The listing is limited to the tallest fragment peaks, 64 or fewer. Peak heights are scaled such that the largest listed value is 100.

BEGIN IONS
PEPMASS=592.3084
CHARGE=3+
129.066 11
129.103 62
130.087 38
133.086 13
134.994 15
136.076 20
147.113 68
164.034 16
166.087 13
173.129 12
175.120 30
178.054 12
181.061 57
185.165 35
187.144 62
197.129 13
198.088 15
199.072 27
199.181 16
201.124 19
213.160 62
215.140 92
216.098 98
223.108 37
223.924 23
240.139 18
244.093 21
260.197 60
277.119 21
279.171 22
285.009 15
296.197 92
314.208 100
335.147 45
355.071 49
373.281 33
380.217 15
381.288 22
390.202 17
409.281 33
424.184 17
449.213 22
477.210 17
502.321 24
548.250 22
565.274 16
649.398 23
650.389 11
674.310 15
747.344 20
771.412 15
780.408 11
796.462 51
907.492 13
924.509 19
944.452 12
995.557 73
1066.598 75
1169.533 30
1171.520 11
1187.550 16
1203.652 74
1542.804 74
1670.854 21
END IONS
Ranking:
- SQQDLHAAQFFEILK - 99%
Elemental formula: C81H123N21O24
Monoisotopic mass: 1773.9050 Da
Precursor mass error: -0.9 ppm
Matched intensity: 47%
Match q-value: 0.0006
Protein: Arginine--tRNA ligase, cytoplasmic (YDR341C, Q05506)
Location: 373-387
Organism: Saccharomyces cerevisiae
Observed mass: 1773.903 Da
Cleavage: one end was not made by the enzyme
Residues the ladder does not order: S1-Q2, Q3-L5, A8-Q9
Explained peaks: 129.10 = y1-H2O, 130.09 = y1-NH3, 147.11 = y1, 187.14 = y3^2, 198.09 = b2-H2O, 199.07 = b2-NH3, 216.10 = b2, 244.09 = internal-QD, 260.20 = y2, 277.12 = internal-FE, 373.28 = y3, 390.20 = internal-FEI, 424.18 = internal-FFE, 502.32 = y4, 649.40 = y5, 771.41 = y13-H2O^2, 780.41 = y13^2, 796.46 = y6, 907.49 = y7-NH3, 995.56 = y8, 1066.60 = y9, 1203.65 = y10, 1542.80 = y13-NH3, 1670.85 = y14-NH3

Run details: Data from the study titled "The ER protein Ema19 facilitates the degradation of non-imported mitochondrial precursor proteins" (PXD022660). The study's record names Chlamydomonas reinhardtii and Saccharomyces cerevisiae. Sample conditions: material: cell lysate; medium: full medium with 2% glucose; extract: GFP-Trap co-immunoprecipitation, on-bead tryptic digest. Proteolysis was carried out with trypsin. The mass spectrometer used for acquisition was Q Exactive HF. Where isotope peaks gave a fragment's charge, it was converted to its singly charged m/z.